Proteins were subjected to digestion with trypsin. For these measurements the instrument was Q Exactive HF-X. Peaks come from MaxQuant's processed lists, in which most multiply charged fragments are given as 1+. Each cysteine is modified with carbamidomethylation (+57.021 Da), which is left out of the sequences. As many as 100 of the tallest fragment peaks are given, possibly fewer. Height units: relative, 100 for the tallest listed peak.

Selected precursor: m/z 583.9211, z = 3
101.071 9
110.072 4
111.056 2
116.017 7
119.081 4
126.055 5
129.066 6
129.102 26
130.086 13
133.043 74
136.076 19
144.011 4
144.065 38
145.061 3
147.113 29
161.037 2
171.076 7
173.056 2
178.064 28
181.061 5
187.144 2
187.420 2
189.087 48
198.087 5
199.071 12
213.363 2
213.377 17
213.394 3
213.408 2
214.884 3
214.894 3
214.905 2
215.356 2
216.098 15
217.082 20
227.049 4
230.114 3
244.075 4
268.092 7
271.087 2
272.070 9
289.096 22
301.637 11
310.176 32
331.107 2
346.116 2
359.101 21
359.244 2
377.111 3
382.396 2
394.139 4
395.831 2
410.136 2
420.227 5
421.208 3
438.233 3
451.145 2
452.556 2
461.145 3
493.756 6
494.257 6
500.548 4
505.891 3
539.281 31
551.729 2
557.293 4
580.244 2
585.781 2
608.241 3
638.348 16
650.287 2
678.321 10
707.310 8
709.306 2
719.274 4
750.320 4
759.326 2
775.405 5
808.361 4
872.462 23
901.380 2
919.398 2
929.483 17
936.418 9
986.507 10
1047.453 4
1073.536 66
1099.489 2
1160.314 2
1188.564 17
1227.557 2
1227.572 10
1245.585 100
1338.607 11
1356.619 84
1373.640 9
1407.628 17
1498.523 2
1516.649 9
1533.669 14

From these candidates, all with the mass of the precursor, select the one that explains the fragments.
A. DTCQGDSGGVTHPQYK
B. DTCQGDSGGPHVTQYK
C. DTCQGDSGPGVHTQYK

Best fit: B

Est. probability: 0.99
Peak identities:
1245.585: y12
1356.619: y13-NH3
133.043: Imm-C(cam)
1073.536: y10
189.087: a2
310.176: y2
539.281: y4
147.113: y1
129.102: y1-H2O
872.462: y7
289.096: internal CQ
359.101: b3-H2O
217.082: b2
136.076: Imm-Y
929.483: y8
1188.564: y11
638.348: y5
1533.669: y14
130.086: y1-NH3
199.071: b2-H2O
678.321: y13-H2O 2+
986.507: y9
1227.572: y12-H2O
1373.640: y13
1516.649: y14-NH3
101.071: Imm-Q
494.257: y9 2+ isotope
493.756: y9 2+
420.227: y3-H2O
775.405: y6
110.072: Imm-H
145.061: internal SG
421.208: y3-NH3
377.111: b3
230.114: internal TQ
461.145: internal CQGD
438.233: y3
173.056: internal GD
346.116: internal CQG
585.781: y11-H2O 2+